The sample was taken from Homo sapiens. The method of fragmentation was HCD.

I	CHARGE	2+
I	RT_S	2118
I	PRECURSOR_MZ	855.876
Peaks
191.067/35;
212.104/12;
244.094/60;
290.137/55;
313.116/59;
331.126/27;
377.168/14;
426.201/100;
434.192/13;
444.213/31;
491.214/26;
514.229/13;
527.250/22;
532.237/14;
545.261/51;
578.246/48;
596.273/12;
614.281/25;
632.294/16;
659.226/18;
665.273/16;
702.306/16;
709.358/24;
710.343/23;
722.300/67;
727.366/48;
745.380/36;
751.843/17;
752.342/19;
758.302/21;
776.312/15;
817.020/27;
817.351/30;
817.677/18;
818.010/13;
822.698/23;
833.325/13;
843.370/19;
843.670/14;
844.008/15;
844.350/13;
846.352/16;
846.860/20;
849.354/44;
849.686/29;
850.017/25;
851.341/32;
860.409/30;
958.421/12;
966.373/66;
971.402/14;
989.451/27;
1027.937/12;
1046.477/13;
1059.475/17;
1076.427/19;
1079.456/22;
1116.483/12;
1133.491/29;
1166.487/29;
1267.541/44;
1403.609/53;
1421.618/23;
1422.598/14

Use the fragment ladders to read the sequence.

Taking the precursor at m/z 855.876 with its charge of 2+, we get a neutral mass of 1709.737 Da.

From the C-terminus, the y series, with water plus one proton (19.018) as its origin:
y2 191.067: +172.049 = a gap consistent with D + G
y3 290.137: +99.070 = V
y4 377.168: +87.031 = S
y5 434.192: +57.024 = G
y6 491.214: +57.022 = G
y7 578.246: +87.032 = S
y8 665.273: +87.027 = S
y9 722.300: +57.027 = G
y10 851.341: +129.041 = E
y11 966.373: +115.032 = D
y12 1079.456: +113.083 = L/I
y13 1166.487: +87.031 = S
y14 1267.541: +101.054 = T
From the last y ion up to MH+: 443.20 = unidentified residues

We read the b series from the N-terminus, starting from a proton (1.007):
b2 244.094: +243.087 = a gap consistent with D + Q, or E + N, or G + W
b3 331.126: +87.032 = S
b4 444.213: +113.087 = L/I
b5 545.261: +101.048 = T
b6 632.294: +87.033 = S
b7 745.380: +113.086 = L/I
b8 860.409: +115.029 = D
b9 989.451: +129.042 = E
b10 1046.477: +57.026 = G
b11 1133.491: +87.014 = S

Putting the steps together: [243.087]SLTSLDEGSSGGSV[172.049]. This is not a full sequence. I and L are not distinguished.

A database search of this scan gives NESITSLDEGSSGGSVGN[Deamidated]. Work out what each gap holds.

NE weighs 243.086, for the gap of 243.087.
GN[Deamidated] weighs 172.048, for the gap of 172.049.
Peptide mass: 1709.723 Da (calculated).

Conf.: 0.99
Marked peaks: {"191.067": "y2", "290.137": "y3", "377.168": "y4", "434.192": "y5", "491.214": "y6", "578.246": "y7", "665.273": "y8", "722.300": "y9", "851.341": "y10", "966.373": "y11", "1079.456": "y12", "1166.487": "y13", "1267.541": "y14", "244.094": "b2", "331.126": "b3", "444.213": "b4", "545.261": "b5", "632.294": "b6", "745.380": "b7", "860.409": "b8", "989.451": "b9", "1046.477": "b10", "1133.491": "b11", "1421.618": "b15", "833.325": "y10-18", "313.116": "b3-18", "426.201": "b4-18", "527.250": "b5-18", "614.281": "b6-18", "727.366": "b7-18", "843.370": "b8-17", "1116.483": "b11-17", "1403.609": "b15-18", "846.860": "precursor-18(2+)"}